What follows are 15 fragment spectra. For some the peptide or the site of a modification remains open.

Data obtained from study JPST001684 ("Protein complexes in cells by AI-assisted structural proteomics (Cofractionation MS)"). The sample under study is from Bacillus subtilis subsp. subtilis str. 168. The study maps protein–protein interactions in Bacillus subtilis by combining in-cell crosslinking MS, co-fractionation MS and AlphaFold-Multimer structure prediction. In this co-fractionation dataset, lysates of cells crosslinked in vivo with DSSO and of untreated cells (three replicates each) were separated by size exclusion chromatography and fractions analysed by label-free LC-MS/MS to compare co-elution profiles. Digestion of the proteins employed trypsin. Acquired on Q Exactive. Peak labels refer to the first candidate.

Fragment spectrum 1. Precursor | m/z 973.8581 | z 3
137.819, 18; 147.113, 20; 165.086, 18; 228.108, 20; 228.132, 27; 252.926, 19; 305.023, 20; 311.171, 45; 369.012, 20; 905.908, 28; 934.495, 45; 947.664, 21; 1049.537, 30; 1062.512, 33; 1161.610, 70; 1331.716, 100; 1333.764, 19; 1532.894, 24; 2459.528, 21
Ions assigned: 147.113 -> y1, 934.495 -> y8, 1331.716 -> y12, 1062.512 -> b11, 1161.610 -> b12, 228.132 -> int(VQ)
Top hit: EAHAVVSPVDGVVQTVGIINPNQTFTVK (60%) / something else (40%)

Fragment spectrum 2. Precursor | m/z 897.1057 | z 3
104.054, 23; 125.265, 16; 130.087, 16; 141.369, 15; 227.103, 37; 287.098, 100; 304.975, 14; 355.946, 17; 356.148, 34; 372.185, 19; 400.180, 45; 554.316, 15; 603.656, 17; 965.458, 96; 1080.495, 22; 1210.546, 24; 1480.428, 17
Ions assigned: 965.458 -> y8, 1210.546 -> y10, 287.098 -> b3, 400.180 -> b4, 130.087 -> y1-NH3, 372.185 -> a4, 227.103 -> int(PE), 356.148 -> int(PEE), 104.054 -> M immonium
Top hit: DGNIVQIGTPEEILMNPSNEYVEK (60%) / something else (40%)

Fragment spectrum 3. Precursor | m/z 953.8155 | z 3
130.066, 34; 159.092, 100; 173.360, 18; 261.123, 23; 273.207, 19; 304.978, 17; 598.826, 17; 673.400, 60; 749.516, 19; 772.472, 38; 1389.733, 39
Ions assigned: 673.400 -> y6, 772.472 -> y7, 1389.733 -> y12, 261.123 -> int(PY), 159.092 -> W immonium
Top hit: C[+71.0371]GSSVGIASPPAVWSPYEDIVGTINIR (60%) / something else (40%)

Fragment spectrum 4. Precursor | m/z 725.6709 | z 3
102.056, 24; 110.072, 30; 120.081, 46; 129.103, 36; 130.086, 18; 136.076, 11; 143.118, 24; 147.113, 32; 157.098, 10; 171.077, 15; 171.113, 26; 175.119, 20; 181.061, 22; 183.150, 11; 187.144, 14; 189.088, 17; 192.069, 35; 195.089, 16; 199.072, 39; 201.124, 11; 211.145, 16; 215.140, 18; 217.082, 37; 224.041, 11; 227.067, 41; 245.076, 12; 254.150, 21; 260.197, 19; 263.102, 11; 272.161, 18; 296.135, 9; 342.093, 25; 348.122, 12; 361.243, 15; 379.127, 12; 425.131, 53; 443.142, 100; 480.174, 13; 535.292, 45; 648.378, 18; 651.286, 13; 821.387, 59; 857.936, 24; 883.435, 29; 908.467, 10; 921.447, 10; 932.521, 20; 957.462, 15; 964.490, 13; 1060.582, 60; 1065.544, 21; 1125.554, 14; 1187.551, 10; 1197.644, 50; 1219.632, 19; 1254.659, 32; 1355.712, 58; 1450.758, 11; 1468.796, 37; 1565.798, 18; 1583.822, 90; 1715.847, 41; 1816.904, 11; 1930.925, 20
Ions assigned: 147.113 -> y1, 260.197 -> y2, 361.243 -> y3, 535.292 -> y4, 648.378 -> y5, 932.521 -> y8, 1060.582 -> y10, 1197.644 -> y11, 1254.659 -> y12, 1355.712 -> y13, 1468.796 -> y14, 1583.822 -> y15, 857.936 -> y16(2+), 908.467 -> y17(2+), 1930.925 -> y18, 245.076 -> b2, 129.103 -> y1-H2O, 130.086 -> y1-NH3, 1565.798 -> y15-H2O, 957.462 -> y18-NH3(2+), 227.067 -> b2-H2O, 342.093 -> b3-H2O, 443.142 -> b4-H2O, 102.056 -> a1, 217.082 -> a2, 187.144 -> int(IT-CO), 195.089 -> int(GH), 215.140 -> int(IT), 254.150 -> int(ITG-H2O), 272.161 -> int(ITG), 296.135 -> int(TGH), 348.122 -> int(DTM), 110.072 -> H immonium
Top hit: EDDTMDITGHGAGNLIC[+71.0371]TLK (90%)

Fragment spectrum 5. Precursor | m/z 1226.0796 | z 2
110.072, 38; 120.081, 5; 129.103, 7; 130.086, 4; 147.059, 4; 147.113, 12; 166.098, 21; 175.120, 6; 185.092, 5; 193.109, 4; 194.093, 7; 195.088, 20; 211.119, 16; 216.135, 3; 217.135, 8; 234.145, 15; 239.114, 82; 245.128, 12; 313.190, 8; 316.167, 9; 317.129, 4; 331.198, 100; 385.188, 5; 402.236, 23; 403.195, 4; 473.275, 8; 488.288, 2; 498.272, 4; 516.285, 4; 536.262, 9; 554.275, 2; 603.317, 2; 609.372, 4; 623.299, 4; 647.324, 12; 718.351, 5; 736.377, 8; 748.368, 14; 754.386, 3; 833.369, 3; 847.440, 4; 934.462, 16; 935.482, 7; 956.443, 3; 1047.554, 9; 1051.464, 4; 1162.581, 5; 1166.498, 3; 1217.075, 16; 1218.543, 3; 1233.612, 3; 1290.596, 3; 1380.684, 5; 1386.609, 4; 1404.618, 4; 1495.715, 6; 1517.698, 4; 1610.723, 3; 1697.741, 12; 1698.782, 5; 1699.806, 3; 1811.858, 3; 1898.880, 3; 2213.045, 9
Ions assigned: 147.113 -> y1, 234.145 -> y2, 331.198 -> y3, 402.236 -> y4, 473.275 -> y5, 647.324 -> y6, 748.368 -> y7, 847.440 -> y8, 934.462 -> y9, 1047.554 -> y10, 1162.581 -> y11, 1233.612 -> y12, 1380.684 -> y13, 1495.715 -> y14, 1610.723 -> y15, 2213.045 -> y21, 239.114 -> b2, 554.275 -> b5, 754.386 -> b7, 956.443 -> b9, 1218.543 -> b11, 1404.618 -> b13, 1517.698 -> b14, 129.103 -> y1-H2O, 130.086 -> y1-NH3, 216.135 -> y2-H2O, 313.190 -> y3-H2O, 536.262 -> b5-H2O, 623.299 -> b6-H2O, 736.377 -> b7-H2O, 1386.609 -> b13-H2O, 211.119 -> a2, 1217.075 -> parent-H2O(2+), 185.092 -> int(PS), 217.135 -> int(PF-CO), 245.128 -> int(PF), 316.167 -> int(PFA), 317.129 -> int(C[+71.0371]AA), 516.285 -> int(PFASL), 603.317 -> int(PFASLS), 110.072 -> H immonium, 120.081 -> F immonium
Top hit: HTPFASLSDDFADISVTC[+71.0371]AAPSK (90%)

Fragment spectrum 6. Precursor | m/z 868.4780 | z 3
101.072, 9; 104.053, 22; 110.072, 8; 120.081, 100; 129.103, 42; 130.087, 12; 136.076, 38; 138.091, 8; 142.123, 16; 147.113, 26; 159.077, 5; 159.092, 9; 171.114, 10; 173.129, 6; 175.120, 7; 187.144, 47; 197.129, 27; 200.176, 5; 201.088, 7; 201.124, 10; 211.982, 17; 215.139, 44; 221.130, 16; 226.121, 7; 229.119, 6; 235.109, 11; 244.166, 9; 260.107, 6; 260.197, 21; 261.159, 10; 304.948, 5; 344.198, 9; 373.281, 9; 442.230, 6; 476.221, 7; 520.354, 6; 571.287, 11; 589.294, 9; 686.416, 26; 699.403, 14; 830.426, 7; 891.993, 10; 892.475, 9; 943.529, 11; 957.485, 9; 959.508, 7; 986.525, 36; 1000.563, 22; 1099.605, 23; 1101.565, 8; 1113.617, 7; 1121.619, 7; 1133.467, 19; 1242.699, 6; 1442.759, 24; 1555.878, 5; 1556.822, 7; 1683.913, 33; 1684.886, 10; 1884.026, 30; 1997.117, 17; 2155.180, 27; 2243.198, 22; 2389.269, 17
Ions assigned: 147.113 -> y1, 260.197 -> y2, 373.281 -> y3, 187.144 -> y3(2+), 686.416 -> y6, 943.529 -> y8, 1000.563 -> y9, 1242.699 -> y11, 1442.759 -> y13, 1555.878 -> y14, 1683.913 -> y16, 891.993 -> y17(2+), 1884.026 -> y18, 1997.117 -> y19, 2155.180 -> y21, 1121.619 -> y22(2+), 2389.269 -> y23, 215.139 -> b2, 959.508 -> b19(2+), 129.103 -> y1-H2O, 130.087 -> y1-NH3, 197.129 -> b2-H2O, 344.198 -> b3-H2O, 589.294 -> b6-H2O, 159.077 -> int(GT), 171.114 -> int(LG), 173.129 -> int(TV-CO), 201.088 -> int(AE), 201.124 -> int(TV), 235.109 -> int(FS), 442.230 -> int(KEPS), 120.081 -> F immonium
Top hit: ITFSGTLTVGALAEELGKEPSELIK (50%) / ITFSGTLTVGALAEELGKEPSEIIK (50%)
The I/L forms fit the peaks equally well.

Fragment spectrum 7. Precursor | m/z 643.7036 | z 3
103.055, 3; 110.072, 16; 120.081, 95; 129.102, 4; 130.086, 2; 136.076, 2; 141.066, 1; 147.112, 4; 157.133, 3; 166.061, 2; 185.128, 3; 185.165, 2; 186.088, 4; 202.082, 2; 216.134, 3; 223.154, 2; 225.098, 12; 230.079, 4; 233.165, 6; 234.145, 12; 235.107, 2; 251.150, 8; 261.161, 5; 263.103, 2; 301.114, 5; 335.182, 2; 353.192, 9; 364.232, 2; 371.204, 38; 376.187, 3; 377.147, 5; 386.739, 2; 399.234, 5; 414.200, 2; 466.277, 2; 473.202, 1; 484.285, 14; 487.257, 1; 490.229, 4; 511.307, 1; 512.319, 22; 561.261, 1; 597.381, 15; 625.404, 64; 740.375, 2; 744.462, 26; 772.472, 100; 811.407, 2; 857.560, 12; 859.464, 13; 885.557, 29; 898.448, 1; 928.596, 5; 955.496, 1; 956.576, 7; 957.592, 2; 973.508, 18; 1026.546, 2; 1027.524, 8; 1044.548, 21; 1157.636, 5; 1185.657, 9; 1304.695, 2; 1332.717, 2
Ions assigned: 147.112 -> y1, 234.145 -> y2, 371.204 -> y3, 484.285 -> y4, 859.464 -> y7, 973.508 -> y8, 487.257 -> y8(2+), 1044.548 -> y9, 1157.636 -> y10, 1304.695 -> y11, 399.234 -> b3, 512.319 -> b4, 625.404 -> b5, 772.472 -> b6, 386.739 -> b6(2+), 885.557 -> b7, 1185.657 -> b10, 1332.717 -> b11, 129.102 -> y1-H2O, 130.086 -> y1-NH3, 216.134 -> y2-H2O, 353.192 -> y3-H2O, 466.277 -> y4-H2O, 955.496 -> y8-H2O, 1026.546 -> y9-H2O, 1027.524 -> y9-NH3, 857.560 -> a7, 157.133 -> int(LA-CO), 185.128 -> int(LA), 186.088 -> int(AN), 202.082 -> int(ND-CO), 223.154 -> int(IH-CO), 225.098 -> int(HS), 230.079 -> int(ND), 233.165 -> int(LF-CO), 235.107 -> int(DF-CO), 251.150 -> int(IH), 261.161 -> int(LF), 263.103 -> int(DF), 301.114 -> int(AND), 364.232 -> int(LIH), 376.187 -> int(DFL), 377.147 -> int(NDF), 414.200 -> int(LAND), 490.229 -> int(NDFL), 110.072 -> H immonium, 120.081 -> F immonium
Top hit: RLELLFLANDFLIHSK (99%)

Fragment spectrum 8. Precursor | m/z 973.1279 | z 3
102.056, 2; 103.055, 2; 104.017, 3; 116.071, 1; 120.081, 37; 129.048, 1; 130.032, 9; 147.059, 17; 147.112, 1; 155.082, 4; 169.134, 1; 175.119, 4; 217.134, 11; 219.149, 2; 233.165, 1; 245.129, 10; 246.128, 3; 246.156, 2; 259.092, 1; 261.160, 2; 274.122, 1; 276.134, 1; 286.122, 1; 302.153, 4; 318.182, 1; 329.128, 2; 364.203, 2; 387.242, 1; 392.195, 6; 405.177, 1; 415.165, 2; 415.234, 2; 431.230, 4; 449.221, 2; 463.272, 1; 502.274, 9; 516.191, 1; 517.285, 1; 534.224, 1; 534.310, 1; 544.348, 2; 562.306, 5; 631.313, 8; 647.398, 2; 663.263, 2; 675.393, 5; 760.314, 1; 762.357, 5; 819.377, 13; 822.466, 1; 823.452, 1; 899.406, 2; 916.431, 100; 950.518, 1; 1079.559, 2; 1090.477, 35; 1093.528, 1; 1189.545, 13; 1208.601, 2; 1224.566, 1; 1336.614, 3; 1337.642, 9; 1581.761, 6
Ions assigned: 175.119 -> y1, 246.156 -> y2, 431.230 -> y4, 502.274 -> y5, 631.313 -> y6, 762.357 -> y7, 819.377 -> y8, 916.431 -> y9, 1090.477 -> y10, 1189.545 -> y11, 1336.614 -> y12, 245.129 -> b2, 302.153 -> b3, 415.234 -> b4, 562.306 -> b5, 675.393 -> b6, 822.466 -> b7, 950.518 -> b8, 1079.559 -> b9, 1208.601 -> b10, 1337.642 -> b11, 1581.761 -> b13, 899.406 -> y9-NH3, 217.134 -> a2, 387.242 -> a4, 534.310 -> a5, 647.398 -> a6, 155.082 -> int(PG), 233.165 -> int(LF-CO), 246.128 -> int(VC[+71.0371]-CO), 259.092 -> int(EE), 261.160 -> int(LF), 274.122 -> int(VC[+71.0371]), 276.134 -> int(FQ), 286.122 -> int(PGM), 318.182 -> int(GLF), 329.128 -> int(C[+71.0371]PG), 392.195 -> int(PFF), 405.177 -> int(FQE), 415.165 -> int(PGME), 449.221 -> int(MGLF), 516.191 -> int(QEEE), 102.056 -> E immonium, 120.081 -> F immonium
Top hit: LMGLFIFQEEEPFFVC[+71.0371]PGMEAGQAR (90%)

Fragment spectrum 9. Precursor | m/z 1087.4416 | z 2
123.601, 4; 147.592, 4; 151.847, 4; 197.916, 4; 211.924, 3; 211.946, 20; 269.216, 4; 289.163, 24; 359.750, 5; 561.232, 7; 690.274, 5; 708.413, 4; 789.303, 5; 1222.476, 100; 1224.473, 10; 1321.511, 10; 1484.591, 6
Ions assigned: 289.163 -> y2, 1222.476 -> y10, 1484.591 -> y12, 561.232 -> b5, 690.274 -> b6
Top hit: VMDSQEYVPNNC[+71.0371]MMGDNR (60%) / something else (40%)

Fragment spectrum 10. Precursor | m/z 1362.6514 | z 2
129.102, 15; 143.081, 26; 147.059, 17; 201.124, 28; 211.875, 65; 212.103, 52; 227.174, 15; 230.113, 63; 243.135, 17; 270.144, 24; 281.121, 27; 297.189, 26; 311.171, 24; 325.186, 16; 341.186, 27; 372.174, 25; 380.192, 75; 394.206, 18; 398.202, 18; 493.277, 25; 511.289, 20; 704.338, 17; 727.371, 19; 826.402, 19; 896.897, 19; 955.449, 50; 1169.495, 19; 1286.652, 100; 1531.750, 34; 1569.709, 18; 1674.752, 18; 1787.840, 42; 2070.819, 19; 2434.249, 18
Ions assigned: 1286.652 -> y11, 1531.750 -> y14, 1787.840 -> y17, 143.081 -> b2, 230.113 -> b3, 201.124 -> y2-H2O, 212.103 -> b3-H2O, 325.186 -> b4-H2O, 511.289 -> b6-H2O, 372.174 -> int(EEL)
Top hit: AASLSVC[+71.0371]SFGAQGGMPTRNEVEELLS (60%) / something else (40%)

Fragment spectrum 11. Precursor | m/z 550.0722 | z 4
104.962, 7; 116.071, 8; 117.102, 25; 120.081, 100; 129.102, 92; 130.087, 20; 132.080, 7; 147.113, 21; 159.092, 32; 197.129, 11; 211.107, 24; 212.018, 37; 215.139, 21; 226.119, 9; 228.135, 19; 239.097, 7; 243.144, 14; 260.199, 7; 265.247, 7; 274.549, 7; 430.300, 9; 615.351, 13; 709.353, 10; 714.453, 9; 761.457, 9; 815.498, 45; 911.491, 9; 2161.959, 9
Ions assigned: 147.113 -> y1, 260.199 -> y2, 430.300 -> y4, 714.453 -> y8, 815.498 -> y9, 228.135 -> b2, 129.102 -> y1-H2O, 130.087 -> y1-NH3, 211.107 -> b2-NH3, 159.092 -> W immonium
Top hit: VQEWKASVVNKLTGGVAGLLK (90%)

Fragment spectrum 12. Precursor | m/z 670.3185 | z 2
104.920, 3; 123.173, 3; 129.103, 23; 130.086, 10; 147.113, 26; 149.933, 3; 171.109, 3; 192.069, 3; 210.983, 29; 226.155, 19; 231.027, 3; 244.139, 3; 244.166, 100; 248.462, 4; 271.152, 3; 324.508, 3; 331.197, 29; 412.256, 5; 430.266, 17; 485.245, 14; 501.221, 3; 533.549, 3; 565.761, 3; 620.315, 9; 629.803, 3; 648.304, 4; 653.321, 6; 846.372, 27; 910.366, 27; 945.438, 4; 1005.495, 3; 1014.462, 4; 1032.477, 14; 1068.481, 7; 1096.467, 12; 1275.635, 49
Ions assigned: 147.113 -> y1, 244.166 -> y2, 331.197 -> y3, 430.266 -> y4, 271.152 -> b2, 485.245 -> b4, 648.304 -> b5, 910.366 -> b7, 1096.467 -> b9, 129.103 -> y1-H2O, 130.086 -> y1-NH3, 226.155 -> y2-H2O, 412.256 -> y4-H2O, 846.372 -> b7-CH4SO, 945.438 -> b8-CH4SO, 1032.477 -> b9-CH4SO, 620.315 -> a5, 1068.481 -> a9
Top hit: NRVDYM[+15.9949]DVSPK (99%)

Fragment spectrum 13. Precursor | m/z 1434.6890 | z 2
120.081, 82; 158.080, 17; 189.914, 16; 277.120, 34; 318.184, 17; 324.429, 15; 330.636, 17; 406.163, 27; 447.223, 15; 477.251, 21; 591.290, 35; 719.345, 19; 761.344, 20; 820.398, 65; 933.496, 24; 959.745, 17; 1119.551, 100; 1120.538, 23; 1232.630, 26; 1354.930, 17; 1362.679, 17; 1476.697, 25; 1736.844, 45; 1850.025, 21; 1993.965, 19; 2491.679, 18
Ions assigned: 477.251 -> y4, 591.290 -> y5, 719.345 -> y6, 820.398 -> y7, 933.496 -> y8, 1119.551 -> y10, 1232.630 -> y11, 1476.697 -> y13, 1736.844 -> y15, 1993.965 -> y18, 318.184 -> b3, 447.223 -> b4, 761.344 -> b7, 277.120 -> int(FE), 406.163 -> int(FEE), 120.081 -> F immonium
Top hit: GLFEEANNGSIFLDEIGELTQNMQAK (99%)

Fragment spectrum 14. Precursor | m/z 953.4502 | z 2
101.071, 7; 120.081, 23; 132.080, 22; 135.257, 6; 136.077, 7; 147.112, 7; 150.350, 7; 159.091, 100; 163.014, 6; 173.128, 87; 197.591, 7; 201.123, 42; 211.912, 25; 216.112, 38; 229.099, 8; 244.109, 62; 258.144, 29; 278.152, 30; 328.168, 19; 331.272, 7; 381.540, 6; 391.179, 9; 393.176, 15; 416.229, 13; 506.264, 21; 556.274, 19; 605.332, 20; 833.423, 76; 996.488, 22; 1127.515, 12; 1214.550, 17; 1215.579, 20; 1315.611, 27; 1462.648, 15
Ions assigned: 147.112 -> y1, 278.152 -> y2, 393.176 -> y3, 506.264 -> y4, 605.332 -> y5, 833.423 -> y7, 996.488 -> y8, 1127.515 -> y9, 1214.550 -> y10, 1315.611 -> y11, 201.123 -> b2, 258.144 -> b3, 173.128 -> a2, 216.112 -> int(GW-CO), 229.099 -> int(PM), 244.109 -> int(GW), 328.168 -> int(PMV), 556.274 -> int(PMVLD), 120.081 -> F immonium, 136.077 -> Y immonium, 159.091 -> W immonium
Top hit: TVGWFTSMYPMVLDMK (99%)

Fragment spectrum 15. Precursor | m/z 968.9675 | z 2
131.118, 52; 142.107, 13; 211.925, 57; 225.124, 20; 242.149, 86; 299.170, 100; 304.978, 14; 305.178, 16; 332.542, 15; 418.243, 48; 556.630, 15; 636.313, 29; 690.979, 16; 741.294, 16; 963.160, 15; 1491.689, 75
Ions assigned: 305.178 -> y3, 636.313 -> y6, 1491.689 -> y13, 242.149 -> b2, 299.170 -> b3, 225.124 -> b2-NH3
Top hit: LQGFPEDWTNITTETGK (90%)